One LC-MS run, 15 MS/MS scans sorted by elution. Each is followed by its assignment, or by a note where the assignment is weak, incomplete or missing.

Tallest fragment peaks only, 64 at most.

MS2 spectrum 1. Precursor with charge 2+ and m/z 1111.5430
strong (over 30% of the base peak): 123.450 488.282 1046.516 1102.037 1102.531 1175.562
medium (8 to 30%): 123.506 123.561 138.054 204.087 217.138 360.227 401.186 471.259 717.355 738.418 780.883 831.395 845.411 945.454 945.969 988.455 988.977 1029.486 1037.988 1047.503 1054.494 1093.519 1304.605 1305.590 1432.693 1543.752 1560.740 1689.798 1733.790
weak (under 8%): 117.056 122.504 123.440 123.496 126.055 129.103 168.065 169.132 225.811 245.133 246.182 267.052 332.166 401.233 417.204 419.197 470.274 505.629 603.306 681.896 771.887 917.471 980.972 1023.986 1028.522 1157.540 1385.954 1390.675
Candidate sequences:
- IMSSIEQKEESKNNDQNVK selected as M+1 (confidence 99%)
Peak annotations: y1-H2O = 129.103; a2 = 217.138; b2 = 245.133; y2 = 246.182; b3 = 332.166; y3 = 360.227; b4-H2O = 401.186; b4 = 419.197; y4-H2O = 470.274; y4-NH3 = 471.259; y4 = 488.282; y5 = 603.306; y6 = 717.355; y13-H2O(2+) = 771.887; y13(2+) = 780.883; y7 = 831.395; y14(2+) = 845.411; b8 = 917.471; y16(2+) = 945.454; b17(2+) = 988.455; y17(2+) = 988.977; b9-H2O = 1028.522; b9-NH3 = 1029.486; b18(2+) = 1037.988; b9 = 1046.516; y18(2+) = 1054.494; parent-H2O(2+) = 1102.037; parent-NH3(2+) = 1102.531; b10-H2O = 1157.540; b10 = 1175.562; y11 = 1304.605; b12 = 1390.675; y12 = 1432.693; y13-NH3 = 1543.752; y13 = 1560.740; y14 = 1689.798; b15 = 1733.790

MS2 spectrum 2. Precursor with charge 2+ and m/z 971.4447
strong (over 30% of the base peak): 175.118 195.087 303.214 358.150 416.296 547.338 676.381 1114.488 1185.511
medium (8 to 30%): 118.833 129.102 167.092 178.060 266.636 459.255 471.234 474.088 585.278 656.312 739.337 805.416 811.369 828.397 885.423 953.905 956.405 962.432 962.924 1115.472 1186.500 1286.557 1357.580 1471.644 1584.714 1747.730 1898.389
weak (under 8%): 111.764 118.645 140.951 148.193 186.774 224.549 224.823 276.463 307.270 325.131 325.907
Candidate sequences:
- GHYLNATAGTC[Trioxidation]EEMLKR (confidence 90%)
Peak annotations: a2 = 167.092; y1 = 175.118; b2 = 195.087; y2 = 303.214; b3 = 358.150; y3 = 416.296; b4 = 471.234; y4 = 547.338; b5 = 585.278; b6 = 656.312; y5 = 676.381; y6 = 805.416; b8-NH3 = 811.369; b8 = 828.397; b9 = 885.423; y7 = 956.405; parent-H2O(2+) = 962.432; parent-NH3(2+) = 962.924; y9 = 1114.488; y10 = 1185.511; y11 = 1286.557; y13 = 1471.644; y14 = 1584.714

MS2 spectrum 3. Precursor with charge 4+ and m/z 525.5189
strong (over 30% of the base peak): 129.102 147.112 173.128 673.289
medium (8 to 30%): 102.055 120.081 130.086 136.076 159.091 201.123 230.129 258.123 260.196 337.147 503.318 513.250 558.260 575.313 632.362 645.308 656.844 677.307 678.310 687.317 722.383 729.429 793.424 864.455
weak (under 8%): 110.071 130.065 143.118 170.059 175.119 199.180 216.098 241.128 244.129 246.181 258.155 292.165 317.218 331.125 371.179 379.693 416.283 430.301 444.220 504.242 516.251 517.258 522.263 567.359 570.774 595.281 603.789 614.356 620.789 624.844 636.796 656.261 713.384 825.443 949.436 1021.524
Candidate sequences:
- TREGNDLYKEM[Oxidation]IESGVIK selected as M+1 (confidence 99%)
Peak annotations: immonium E = 102.055; y1-H2O = 129.102; y1-NH3 = 130.086; immonium Y = 136.076; y1 = 147.112; b2-NH3 = 241.128; internal SGV = 244.129; b2 = 258.155; y2 = 260.196; b6(2+) = 337.147; y4 = 416.283; b4 = 444.220; y5 = 503.318; b5 = 558.260; y10(2+) = 575.313; b10-NH3(2+) = 595.281; b10(2+) = 603.789; y6-H2O = 614.356; y11-CH4SO(2+) = 624.844; y6 = 632.362; b6-NH3 = 656.261; y11(2+) = 656.844; b6 = 673.289; b11(2+) = 677.307; y12(2+) = 713.384; b8 = 949.436; y9 = 1021.524

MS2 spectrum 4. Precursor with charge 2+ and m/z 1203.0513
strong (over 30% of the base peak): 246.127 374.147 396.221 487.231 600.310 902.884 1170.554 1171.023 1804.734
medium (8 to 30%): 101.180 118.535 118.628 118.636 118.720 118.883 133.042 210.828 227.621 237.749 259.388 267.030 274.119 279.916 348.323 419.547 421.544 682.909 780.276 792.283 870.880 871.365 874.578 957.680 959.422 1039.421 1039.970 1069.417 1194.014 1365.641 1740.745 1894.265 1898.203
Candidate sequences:
- NVC[Carbamidomethyl]IIPTSAHGTNPASAAM[Oxidation]C[Carbamidomethyl]GMK selected as M+1 (confidence 45%)
- NVC[Carbamidomethyl]IIPTSAHGTNPASAAMC[Carbamidomethyl]GM[Oxidation]K selected as M+1 (confidence 15%)
Peak annotations (top candidate): immonium C(cam) = 133.042; b3 = 374.147; b4 = 487.231; b5 = 600.310; y18-CH4SO(2+) = 870.880; y18(2+) = 902.884; y19(2+) = 959.422; y10 = 1039.421; parent-NH3(2+) = 1194.014; b13 = 1365.641; y18 = 1804.734

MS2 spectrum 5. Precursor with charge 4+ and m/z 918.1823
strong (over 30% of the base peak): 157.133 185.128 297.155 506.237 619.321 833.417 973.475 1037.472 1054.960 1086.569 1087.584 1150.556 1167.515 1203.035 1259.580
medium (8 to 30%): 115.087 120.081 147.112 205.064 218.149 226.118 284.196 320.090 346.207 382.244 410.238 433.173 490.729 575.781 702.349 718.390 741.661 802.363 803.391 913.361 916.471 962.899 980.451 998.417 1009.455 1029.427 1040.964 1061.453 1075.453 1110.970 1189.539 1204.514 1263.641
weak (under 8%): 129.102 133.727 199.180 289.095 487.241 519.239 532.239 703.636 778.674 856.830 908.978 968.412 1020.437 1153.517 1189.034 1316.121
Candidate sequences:
- AIVDC[Carbamidomethyl]GFEHPSEVQHEC[Carbamidomethyl]IPQAILGM[Oxidation]DVIC[Carbamidomethyl]QAK selected as M+2 (confidence 99%)
Peak annotations: immonium F = 120.081; y1-H2O = 129.102; y1 = 147.112; a2 = 157.133; b2 = 185.128; internal GM[Oxidation] = 205.064; y2 = 218.149; internal PQ = 226.118; b3 = 284.196; internal C[Carbamidomethyl]Q = 289.095; internal PQA = 297.155; internal GM[Oxidation]D = 320.090; y3 = 346.207; internal IPQA = 410.238; internal LGM[Oxidation]D = 433.173; y9-CH4SO(2+) = 487.241; y8(2+) = 490.729; y4 = 506.237; y9(2+) = 519.239; y10(2+) = 575.781; y5 = 619.321; b18(3+) = 703.636; y6 = 718.390; b20(3+) = 778.674; b21(3+) = 802.363; y7 = 833.417; y9-CH4SO = 973.475; y8 = 980.451; b17(2+) = 998.417; y9-NH3 = 1020.437; y9 = 1037.472; b18(2+) = 1054.960; y10 = 1150.556; b20(2+) = 1167.515; b21(2+) = 1203.035; b22(2+) = 1259.580; y11 = 1263.641; b23(2+) = 1316.121

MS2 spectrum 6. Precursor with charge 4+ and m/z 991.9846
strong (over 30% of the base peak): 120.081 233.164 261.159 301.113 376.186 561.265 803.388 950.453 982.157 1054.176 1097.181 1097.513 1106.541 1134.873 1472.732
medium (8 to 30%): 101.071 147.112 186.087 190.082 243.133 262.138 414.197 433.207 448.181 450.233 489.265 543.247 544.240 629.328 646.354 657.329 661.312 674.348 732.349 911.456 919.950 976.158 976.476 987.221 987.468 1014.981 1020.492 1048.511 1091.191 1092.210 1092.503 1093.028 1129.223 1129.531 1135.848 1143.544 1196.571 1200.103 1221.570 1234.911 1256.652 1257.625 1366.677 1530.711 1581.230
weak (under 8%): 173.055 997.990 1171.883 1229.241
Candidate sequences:
- FLDGQIETDPDGYIITRPGTTHTNVDGVFAAGDVQDK selected as M+2 (confidence 99%)
Peak annotations: immonium Q = 101.071; immonium F = 120.081; y1 = 147.112; internal DG = 173.055; internal GQ = 186.087; a2 = 233.164; internal IE = 243.133; b2 = 261.159; y2 = 262.138; internal DGQ = 301.113; b3 = 376.186; internal LDGQ = 414.197; b4 = 433.207; y4 = 489.265; b5-NH3 = 544.240; b5 = 561.265; a6 = 646.354; b6-NH3 = 657.329; y6 = 661.312; b6 = 674.348; y7 = 732.349; b7 = 803.388; y26(3+) = 911.456; y9 = 950.453; y28(3+) = 982.157; parent-NH3(4+) = 987.221; parent-NH3(4+) M+1 = 987.468; y20(2+) = 1014.981; y29(3+) = 1020.492; b29(3+) = 1054.176; y21(2+) = 1093.028; y31(3+) = 1097.181; y31(3+) M+1 = 1097.513; y11 = 1106.541; y32(3+) = 1134.873; y22(2+) = 1143.544; y34(3+) = 1196.571; y23(2+) = 1200.103; y12 = 1221.570; y35(3+) = 1234.911; y24(2+) = 1256.652; y26(2+) = 1366.677; y28(2+) = 1472.732

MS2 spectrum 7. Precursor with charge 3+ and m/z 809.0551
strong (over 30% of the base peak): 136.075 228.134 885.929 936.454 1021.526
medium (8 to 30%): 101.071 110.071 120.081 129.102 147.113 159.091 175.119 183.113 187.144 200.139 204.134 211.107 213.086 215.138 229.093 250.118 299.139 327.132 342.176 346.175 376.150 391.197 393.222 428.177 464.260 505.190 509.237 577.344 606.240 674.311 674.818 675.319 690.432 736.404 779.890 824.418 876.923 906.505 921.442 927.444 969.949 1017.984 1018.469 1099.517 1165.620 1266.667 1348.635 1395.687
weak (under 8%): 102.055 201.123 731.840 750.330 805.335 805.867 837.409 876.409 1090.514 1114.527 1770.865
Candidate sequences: unknown

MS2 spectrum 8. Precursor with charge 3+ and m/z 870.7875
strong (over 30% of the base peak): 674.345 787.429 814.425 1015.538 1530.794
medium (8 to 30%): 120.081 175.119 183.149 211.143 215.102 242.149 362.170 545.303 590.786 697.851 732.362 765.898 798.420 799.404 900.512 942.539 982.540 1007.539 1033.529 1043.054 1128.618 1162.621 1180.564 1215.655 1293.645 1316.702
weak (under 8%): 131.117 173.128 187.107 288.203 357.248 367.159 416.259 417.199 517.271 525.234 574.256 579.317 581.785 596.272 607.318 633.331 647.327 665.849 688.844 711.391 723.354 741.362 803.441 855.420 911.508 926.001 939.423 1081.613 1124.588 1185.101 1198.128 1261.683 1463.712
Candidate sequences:
- IQVEHPVTEM[Oxidation]ITSIDLIEEQIR selected as M+1 (confidence 99%)
Peak annotations: y1 = 175.119; b2 = 242.149; y2 = 288.203; internal M[Oxidation]IT = 362.170; y3 = 416.259; internal TSID = 417.199; b9(2+) = 517.271; y4 = 545.303; internal PVTEM[Oxidation] = 574.256; b10-H2O(2+) = 581.785; b10(2+) = 590.786; b5 = 607.318; b11(2+) = 647.327; y5 = 674.345; b12-H2O(2+) = 688.844; b12(2+) = 697.851; b13-H2O(2+) = 732.362; b13(2+) = 741.362; y6 = 787.429; b7 = 803.441; b15(2+) = 855.420; y7 = 900.512; y8 = 1015.538; b9 = 1033.529; y9 = 1128.618; b10 = 1180.564; y10 = 1215.655; b11 = 1293.645; y11 = 1316.702; b13-H2O = 1463.712

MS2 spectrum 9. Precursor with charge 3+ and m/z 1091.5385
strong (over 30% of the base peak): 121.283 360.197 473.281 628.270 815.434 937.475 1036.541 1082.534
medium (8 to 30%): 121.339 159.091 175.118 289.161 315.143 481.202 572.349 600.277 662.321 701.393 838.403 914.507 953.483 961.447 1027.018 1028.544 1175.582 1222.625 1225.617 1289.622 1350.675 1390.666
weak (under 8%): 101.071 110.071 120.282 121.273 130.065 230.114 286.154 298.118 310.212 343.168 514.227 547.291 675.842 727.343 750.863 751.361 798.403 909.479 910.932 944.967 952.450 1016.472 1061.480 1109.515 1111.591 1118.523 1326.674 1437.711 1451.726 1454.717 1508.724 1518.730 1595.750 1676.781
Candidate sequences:
- LDDHFPLVVWQTGSGTQTNM[Oxidation]NVNEVIANR selected as M+1 (confidence 90%)
Peak annotations: immonium Q = 101.071; immonium H = 110.071; immonium W = 159.091; y1 = 175.118; internal QT = 230.114; internal VW = 286.154; y2 = 289.161; internal PLV = 310.212; internal WQ = 315.143; y3-NH3 = 343.168; y3 = 360.197; y4 = 473.281; b4 = 481.202; y5 = 572.349; a5 = 600.277; b5 = 628.270; b11(2+) = 675.842; y6 = 701.393; y13-H2O(2+) = 750.863; y13-NH3(2+) = 751.361; b14(2+) = 798.403; y7 = 815.434; b7 = 838.403; a8 = 909.479; y17(2+) = 910.932; y8 = 914.507; b8 = 937.475; y18-H2O(2+) = 952.450; y18(2+) = 961.447; y19-H2O(2+) = 1016.472; y9 = 1028.544; b9 = 1036.541; y20-H2O(2+) = 1109.515; y20(2+) = 1118.523; y10 = 1175.582; b10 = 1222.625; y11-CH4SO = 1225.617; y11 = 1289.622; y12-CH4SO = 1326.674; b11 = 1350.675; y12 = 1390.666; b12 = 1451.726; y13 = 1518.730; y15 = 1676.781

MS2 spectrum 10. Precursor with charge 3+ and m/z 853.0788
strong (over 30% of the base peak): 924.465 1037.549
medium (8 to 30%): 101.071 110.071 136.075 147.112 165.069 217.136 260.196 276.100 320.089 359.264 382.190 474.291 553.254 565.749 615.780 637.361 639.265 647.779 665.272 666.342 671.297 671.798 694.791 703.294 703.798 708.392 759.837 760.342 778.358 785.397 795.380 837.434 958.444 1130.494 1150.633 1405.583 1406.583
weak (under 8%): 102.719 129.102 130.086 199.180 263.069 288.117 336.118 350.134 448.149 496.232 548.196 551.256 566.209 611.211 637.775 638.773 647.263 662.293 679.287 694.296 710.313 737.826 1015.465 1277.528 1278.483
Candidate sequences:
- MIHNGIEYGDM[Oxidation]QLISEAYDVLK selected as M+2 (confidence 99%)
Peak annotations: immonium Q = 101.071; immonium H = 110.071; y1-H2O = 129.102; y1-NH3 = 130.086; immonium Y = 136.075; y1 = 147.112; a2 = 217.136; y2 = 260.196; internal DM[Oxidation] = 263.069; internal M[Oxidation]Q = 276.100; internal SEA = 288.117; internal GDM[Oxidation] = 320.089; internal YGD = 336.118; internal EYG = 350.134; y3 = 359.264; b3 = 382.190; internal GDM[Oxidation]Q = 448.149; y4 = 474.291; b4 = 496.232; b5 = 553.254; b10(2+) = 565.749; b11(2+) = 639.265; b6 = 666.342; b12-H2O(2+) = 694.296; b12-H2O(2+) M+1 = 694.791; b12(2+) = 703.294; b12(2+) M+1 = 703.798; y6 = 708.392; b13(2+) = 759.837; b13(2+) M+1 = 760.342; b7-NH3 = 778.358; b7 = 795.380; y7 = 837.434; y8 = 924.465; b8 = 958.444; b9 = 1015.465; y9 = 1037.549; b10 = 1130.494; y10 = 1150.633; b11 = 1277.528; b12 = 1405.583; b12 M+1 = 1406.583

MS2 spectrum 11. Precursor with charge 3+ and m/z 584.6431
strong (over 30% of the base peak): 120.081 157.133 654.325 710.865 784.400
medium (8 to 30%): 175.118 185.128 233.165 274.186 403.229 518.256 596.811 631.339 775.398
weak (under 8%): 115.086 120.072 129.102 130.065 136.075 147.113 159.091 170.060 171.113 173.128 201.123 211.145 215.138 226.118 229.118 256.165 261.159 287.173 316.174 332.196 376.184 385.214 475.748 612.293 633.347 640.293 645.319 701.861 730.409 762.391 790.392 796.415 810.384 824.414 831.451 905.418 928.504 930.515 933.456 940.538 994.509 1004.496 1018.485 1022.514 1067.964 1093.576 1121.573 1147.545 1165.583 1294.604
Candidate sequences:
- AIFLDLEPTVIDEVR + a sodium ion in place of a proton (+21.982 Da) (site open) (confidence 90%)
Peak annotations: immonium F = 120.081; a2 = 157.133; internal TV-CO = 173.128; y1 = 175.118; b2 = 185.128; internal TV = 201.123; internal LD = 229.118; internal IF-CO = 233.165; internal IF = 261.159; y2 = 274.186; y5(2+) = 316.174; b3 = 332.196; internal FLD = 376.184; y3-H2O = 385.214; y3 = 403.229; y4 = 518.256; y10(2+) = 596.811; y5 = 631.339; y11-H2O(2+) = 645.319; y11(2+) = 654.325; y12-H2O(2+) = 701.861; y12(2+) = 710.865; y6 = 730.409; y13-H2O(2+) = 775.398; y13(2+) = 784.400; a7 = 796.415; b7 = 824.414; y7 = 831.451; y8 = 928.504; b9-H2O = 1004.496; b9 = 1022.514; b10 = 1121.573

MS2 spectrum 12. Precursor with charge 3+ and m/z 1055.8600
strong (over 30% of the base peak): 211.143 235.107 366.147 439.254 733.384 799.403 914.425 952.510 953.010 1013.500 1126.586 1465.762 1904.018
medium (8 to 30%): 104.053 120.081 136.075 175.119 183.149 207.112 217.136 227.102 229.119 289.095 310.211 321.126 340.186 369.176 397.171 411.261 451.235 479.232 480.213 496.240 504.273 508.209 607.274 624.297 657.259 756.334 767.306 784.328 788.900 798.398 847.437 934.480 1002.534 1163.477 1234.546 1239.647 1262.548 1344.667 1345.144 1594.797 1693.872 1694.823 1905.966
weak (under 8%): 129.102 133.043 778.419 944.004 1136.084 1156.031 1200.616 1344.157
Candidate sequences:
- YAMIC[Carbamidomethyl]QEN[Ammonia-loss]GLVPIVEPEILVDGTHSIER (confidence 60%)
- YAMIC[Carbamidomethyl]Q[Ammonia-loss]ENGLVPIVEPEILVDGTHSIER (confidence 10%)
Peak annotations (top candidate): immonium M = 104.053; immonium C(cam) = 133.043; immonium Y = 136.075; y1 = 175.119; internal PI-CO = 183.149; a2 = 207.112; internal PI = 211.143; internal EP = 227.102; internal VE = 229.119; b2 = 235.107; internal C[Carbamidomethyl]Q = 289.095; internal LVP = 310.211; internal PEI = 340.186; b3 = 366.147; internal EN[Ammonia-loss]GL = 397.171; internal PIVE = 439.254; a4 = 451.235; b4 = 479.232; y4 = 504.273; y13(2+) = 733.384; b6 = 767.306; y14-H2O(2+) = 788.900; y7 = 799.403; y15(2+) = 847.437; y8 = 914.425; y17-NH3(2+) = 944.004; y17(2+) = 952.510; y17(2+) M+1 = 953.010; y9 = 1013.500; y10 = 1126.586; b10 = 1163.477; y11 = 1239.647; b11 = 1262.548; y24(2+) = 1344.157; y13 = 1465.762; y14 = 1594.797; y15 = 1693.872; y17 = 1904.018

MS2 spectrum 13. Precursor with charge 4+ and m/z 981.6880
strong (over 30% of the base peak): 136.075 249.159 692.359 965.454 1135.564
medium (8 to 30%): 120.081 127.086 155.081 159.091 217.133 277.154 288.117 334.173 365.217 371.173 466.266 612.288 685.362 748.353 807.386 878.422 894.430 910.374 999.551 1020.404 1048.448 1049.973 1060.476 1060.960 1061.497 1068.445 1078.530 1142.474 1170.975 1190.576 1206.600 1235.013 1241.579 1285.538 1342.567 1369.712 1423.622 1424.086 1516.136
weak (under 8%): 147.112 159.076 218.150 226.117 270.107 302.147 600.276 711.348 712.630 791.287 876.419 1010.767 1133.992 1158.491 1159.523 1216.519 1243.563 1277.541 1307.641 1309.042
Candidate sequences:
- YLGPFSGATPSYLTGEFPGDYGWDTAGLSADPETFAK and a potassium ion in place of a proton (+37.956 Da), position not fixed by the fragments (confidence 90%)
Peak annotations: immonium F = 120.081; internal GP-CO = 127.086; immonium Y = 136.075; y1 = 147.112; internal GP = 155.081; internal TG = 159.076; immonium W = 159.091; y2 = 218.150; a2 = 249.159; internal TGE-H2O = 270.107; b2 = 277.154; internal TGE = 288.117; internal GPF = 302.147; b3 = 334.173; y3 = 365.217; y4 = 466.266; y6 = 692.359; y7 = 807.386; b9-H2O = 876.419; y8 = 878.422; b9 = 894.430; y9 = 965.454; y20(2+) = 1068.445; y11 = 1135.564; y12 = 1206.600; y23(2+) = 1235.013; b12 = 1241.579; y24(2+) = 1285.538; y13 = 1307.641; y26(2+) = 1423.622

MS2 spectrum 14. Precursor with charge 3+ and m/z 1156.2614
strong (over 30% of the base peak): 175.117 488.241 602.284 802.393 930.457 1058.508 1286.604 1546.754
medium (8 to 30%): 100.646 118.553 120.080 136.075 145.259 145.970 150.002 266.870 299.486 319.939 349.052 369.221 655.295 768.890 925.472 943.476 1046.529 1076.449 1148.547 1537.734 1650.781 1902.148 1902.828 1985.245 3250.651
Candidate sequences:
- IFN[Deamidated]GSGRPIDNGPPILAEAFLDIQGASINPSER (confidence 50%)
- IFNGSGRPIDN[Deamidated]GPPILAEAFLDIQGASINPSER (confidence 25%)
Peak annotations (top candidate): immonium F = 120.080; y1 = 175.117; y4 = 488.241; y5 = 602.284; b13-NH3(2+) = 655.295; b15(2+) = 768.890; y7 = 802.393; b18(2+) = 925.472; y9 = 930.457; b9 = 943.476; b10 = 1058.508; y12 = 1286.604; y14 = 1546.754

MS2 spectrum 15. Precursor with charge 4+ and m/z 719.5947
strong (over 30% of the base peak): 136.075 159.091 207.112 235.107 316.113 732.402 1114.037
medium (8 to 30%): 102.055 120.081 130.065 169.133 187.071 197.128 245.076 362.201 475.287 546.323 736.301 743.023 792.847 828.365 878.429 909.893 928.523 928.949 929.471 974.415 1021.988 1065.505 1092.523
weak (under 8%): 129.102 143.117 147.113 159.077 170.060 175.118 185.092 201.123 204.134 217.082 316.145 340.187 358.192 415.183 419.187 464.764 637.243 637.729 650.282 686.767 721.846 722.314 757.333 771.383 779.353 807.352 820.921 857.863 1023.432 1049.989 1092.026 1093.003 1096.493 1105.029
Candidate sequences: unknown

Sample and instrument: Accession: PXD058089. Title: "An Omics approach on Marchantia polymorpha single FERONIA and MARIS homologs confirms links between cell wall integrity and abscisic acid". The sample is from Marchantia polymorpha. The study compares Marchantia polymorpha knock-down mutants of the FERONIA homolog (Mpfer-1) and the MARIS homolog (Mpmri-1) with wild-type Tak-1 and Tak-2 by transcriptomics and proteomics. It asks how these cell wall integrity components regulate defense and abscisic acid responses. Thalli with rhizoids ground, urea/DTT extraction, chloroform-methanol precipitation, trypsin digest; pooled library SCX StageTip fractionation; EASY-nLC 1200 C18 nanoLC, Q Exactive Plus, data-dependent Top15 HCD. Recorded for this sample: run type: fraction series; material: thallus with rhizoids; pooled conditions: Tak-1, Tak-2, Mpfer-1, Mpmri-1; extract: strong cation exchange fractionation; fraction: SCX fraction 8. The proteins underwent trypsin digestion. Precursors were fragmented using HCD; instrument: Q Exactive Plus.